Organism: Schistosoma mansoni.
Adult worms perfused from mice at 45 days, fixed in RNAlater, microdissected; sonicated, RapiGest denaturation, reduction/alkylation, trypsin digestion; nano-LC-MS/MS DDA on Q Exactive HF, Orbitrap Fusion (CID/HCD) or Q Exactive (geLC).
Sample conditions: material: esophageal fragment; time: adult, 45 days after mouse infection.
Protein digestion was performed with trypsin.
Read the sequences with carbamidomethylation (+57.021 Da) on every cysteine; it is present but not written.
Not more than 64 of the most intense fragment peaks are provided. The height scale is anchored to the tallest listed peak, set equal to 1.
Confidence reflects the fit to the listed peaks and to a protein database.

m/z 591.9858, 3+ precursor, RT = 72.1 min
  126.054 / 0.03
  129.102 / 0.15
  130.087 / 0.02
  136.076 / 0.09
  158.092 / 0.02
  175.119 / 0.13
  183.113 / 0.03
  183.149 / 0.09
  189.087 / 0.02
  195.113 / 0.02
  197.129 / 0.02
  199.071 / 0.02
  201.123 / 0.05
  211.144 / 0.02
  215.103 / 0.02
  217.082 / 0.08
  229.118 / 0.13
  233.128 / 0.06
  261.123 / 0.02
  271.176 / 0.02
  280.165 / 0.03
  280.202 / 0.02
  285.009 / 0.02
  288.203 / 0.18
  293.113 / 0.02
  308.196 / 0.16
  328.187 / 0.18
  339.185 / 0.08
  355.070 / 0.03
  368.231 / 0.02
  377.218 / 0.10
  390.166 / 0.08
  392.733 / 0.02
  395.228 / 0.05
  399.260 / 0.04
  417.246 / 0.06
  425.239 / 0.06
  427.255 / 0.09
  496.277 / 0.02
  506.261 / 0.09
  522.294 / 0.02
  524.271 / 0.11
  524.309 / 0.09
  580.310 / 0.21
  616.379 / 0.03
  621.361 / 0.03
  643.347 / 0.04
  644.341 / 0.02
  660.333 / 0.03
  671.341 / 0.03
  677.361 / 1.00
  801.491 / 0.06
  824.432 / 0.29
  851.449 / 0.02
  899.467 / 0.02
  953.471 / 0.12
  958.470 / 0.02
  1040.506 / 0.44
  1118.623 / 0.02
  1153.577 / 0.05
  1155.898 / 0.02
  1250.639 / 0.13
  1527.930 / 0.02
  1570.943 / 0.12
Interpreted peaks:
ion	m/z
Imm-Y	136.076
y1-NH3	158.092
y1	175.119
int. PI-CO	183.149
int. SE-CO	189.087
int. PP	195.113
int. VP	197.129
int. SE-H2O	199.071
a2	201.123
int. PI	211.144
int. DV	215.103
int. SE	217.082
b2	229.118
int. PY-CO	233.128
int. PY	261.123
y2-NH3	271.176
y2	288.203
int. YE	293.113
int. PPI	308.196
b3	328.187
y5^2	339.185
int. PYE	390.166
int. PPIS	395.228
a4	399.260
y3	417.246
b4	427.255
int. PPISE	524.271
b5	524.309
y4	580.310
b6	621.361
y5-NH3	660.333
int. PPISEF	671.341
y5	677.361
y6	824.432
y7	953.471
y8	1040.506
y10	1250.639
Shortlist:
1. IDVVPPISEFPYELR: confident, 99%
Mods: none
Precursor mass error: +0.4 ppm
Cleavages seen: 13 of 14
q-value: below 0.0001
Neutral mass: 1772.936 Da
Order taken from the database: I1-D2